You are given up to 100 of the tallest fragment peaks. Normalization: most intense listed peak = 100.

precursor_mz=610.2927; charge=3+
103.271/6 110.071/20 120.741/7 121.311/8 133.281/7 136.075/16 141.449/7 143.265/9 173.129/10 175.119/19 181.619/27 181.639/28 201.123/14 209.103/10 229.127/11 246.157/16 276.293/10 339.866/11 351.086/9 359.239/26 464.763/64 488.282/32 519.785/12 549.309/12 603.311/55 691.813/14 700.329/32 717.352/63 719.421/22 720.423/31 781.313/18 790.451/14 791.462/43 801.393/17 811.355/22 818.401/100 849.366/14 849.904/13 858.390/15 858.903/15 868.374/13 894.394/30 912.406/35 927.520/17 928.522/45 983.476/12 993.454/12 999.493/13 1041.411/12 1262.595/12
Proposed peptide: ISTQHDETVTNDEIAR (confidence 0.99)
Elemental formula: C74H121N23O31; Error: -2.0 ppm; Explained intensity: 50%; Bond coverage: 13 of 15; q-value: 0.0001; Neutral mass: 1827.856 Da; Cleavage: one end was not made by the enzyme
Marked peaks:
818.401,y7
717.352,y6
603.311,y5
912.406,b8
700.329,y12²⁺
488.282,y4
894.394,b8-H2O
359.239,y3
811.355,b7
110.071,immonium H
175.119,y1
246.157,y2
858.390,y15²⁺
691.813,y12-NH3²⁺
201.123,b2
1262.595,y11
993.454,b9-H2O
229.127,y2-NH3
173.129,a2

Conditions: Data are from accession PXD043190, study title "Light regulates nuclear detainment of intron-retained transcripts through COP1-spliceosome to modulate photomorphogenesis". The sample derives from Arabidopsis thaliana. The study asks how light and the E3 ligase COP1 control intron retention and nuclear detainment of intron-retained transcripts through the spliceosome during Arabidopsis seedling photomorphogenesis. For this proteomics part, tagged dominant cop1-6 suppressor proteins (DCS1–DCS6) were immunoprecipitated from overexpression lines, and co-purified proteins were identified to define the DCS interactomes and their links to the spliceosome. Sample details: genotype: DCS3 overexpression (HA tag); treatment: immunoprecipitation bait DCS3 (HA tag). Proteins were subjected to digestion with trypsin. Instrument = Orbitrap Fusion; fragmentation = HCD.